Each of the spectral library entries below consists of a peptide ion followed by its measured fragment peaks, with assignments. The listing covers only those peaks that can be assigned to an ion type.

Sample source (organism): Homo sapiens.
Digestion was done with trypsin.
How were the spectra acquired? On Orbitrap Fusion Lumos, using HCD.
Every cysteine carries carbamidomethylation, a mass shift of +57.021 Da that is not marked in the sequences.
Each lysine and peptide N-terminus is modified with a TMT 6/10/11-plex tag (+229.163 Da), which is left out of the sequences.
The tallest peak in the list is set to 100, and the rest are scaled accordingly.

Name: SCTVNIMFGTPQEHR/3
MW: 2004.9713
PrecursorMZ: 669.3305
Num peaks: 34
110.071 7 immonium H
120.080 15 immonium F
175.118 18 y1+
205.096 3 internal FG
214.118 4 internal VN
226.118 5 internal PQ
230.170 21 intact tag
295.150 3 y2-NH3+
312.178 18 y2+
317.202 3 b1+
333.668 10 y5++
355.162 3 internal PQE
441.220 4 y3+
477.234 10 b2+
550.287 7 a3+
560.269 10 b3-H2O+
569.275 5 y4+
578.280 34 b3+
666.332 33 y5+
677.350 26 b4+
763.398 7 a5+
767.384 5 y6+
791.392 100 b5+
806.388 3 y7-H2O+
824.401 34 y7+
876.476 7 a6+
904.476 30 b6+
953.462 4 y8-H2O+
954.437 4 y8-NH3+
971.469 40 y8+
1035.525 13 b7+
1084.494 3 y9-H2O+
1102.514 20 y9+
1215.598 4 y10+
Confidence: very strong

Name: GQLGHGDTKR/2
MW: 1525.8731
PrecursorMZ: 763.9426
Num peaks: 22
175.119 14 y1+
230.170 23 intact tag
287.192 9 b1+
387.257 10 a2+
415.250 29 b2+
500.338 9 a3+
528.337 10 b3+
532.381 4 y2+
585.356 14 b4+
616.397 6 y3-NH3+
633.425 54 y3+
676.883 10 b9++
694.423 5 a5+
722.417 9 b5+
754.938 49 precursor-H2O++
755.430 100 precursor-NH3++
788.441 5 y5-NH3+
805.469 9 y5+
894.462 54 b7+
942.533 10 y6+
999.553 20 y7+
1112.643 11 y8+
Confidence: very strong

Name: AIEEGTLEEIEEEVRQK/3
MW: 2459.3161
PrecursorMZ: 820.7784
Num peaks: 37
230.170 100 intact tag
243.134 16 internal IE
259.092 12 internal EE
273.212 17 a1+
301.207 48 b1+
376.277 53 y1+
380.255 29 y4++
414.291 27 b2+
444.775 14 y5++
504.336 22 y2+
509.299 28 y6++
543.334 35 b3+
630.366 23 y8++
643.417 10 y3-NH3+
672.379 24 b4+
694.885 14 y9++
729.399 15 b5+
742.474 11 y4-NH3+
802.457 9 a6+
812.444 16 b6-H2O+
814.782 19 precursor-H2O+++
815.104 15 precursor-NH3+++
830.443 38 b6+
894.977 20 y13++
943.526 12 b7+
959.506 27 y14++
979.013 9 b15++
1000.566 11 y6-NH3+
1017.594 15 y6+
1024.027 33 y15++
1072.573 20 b8+
1080.569 23 y16++
1129.602 11 y7-NH3+
1146.634 20 y7+
1201.620 26 b9+
1259.726 14 y8+
1388.760 12 y9+
Confidence: very strong

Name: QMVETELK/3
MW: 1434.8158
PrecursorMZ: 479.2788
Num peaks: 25
203.102 8 internal ET-CO
213.087 5 internal ET-H2O
230.170 30 intact tag
231.098 6 internal ET
330.234 5 a1+
358.229 59 b1+
376.276 100 y1+
461.275 10 a2+
473.275 2 precursor-H2O+++
489.270 77 b2+
489.360 74 y2+
560.343 8 a3+
588.338 47 b3+
600.391 7 y3-H2O+
618.403 18 y3+
717.379 37 b4+
719.451 14 y4+
790.435 3 a5+
800.418 17 b5-H2O+
818.428 11 b5+
830.482 5 y5-H2O+
848.494 4 y5+
919.475 3 a6+
929.461 3 b6-H2O+
947.475 10 b6+
Confidence: very strong

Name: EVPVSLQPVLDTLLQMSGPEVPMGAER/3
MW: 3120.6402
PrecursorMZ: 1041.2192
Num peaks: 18
169.132 17 internal VP-CO
175.119 14 y1+
197.127 17 internal VP
242.152 11 internal LQ
310.211 12 internal PVL
359.217 17 b1+
425.240 22 internal PVLD
458.281 24 b2+
654.405 20 b4+
660.315 59 y6+
741.426 27 b5+
759.384 17 y7+
854.524 19 b6+
982.575 100 b7+
985.468 20 y9+
1129.530 34 y11+
1178.682 18 b9+
1260.581 21 y12+
Confidence: very strong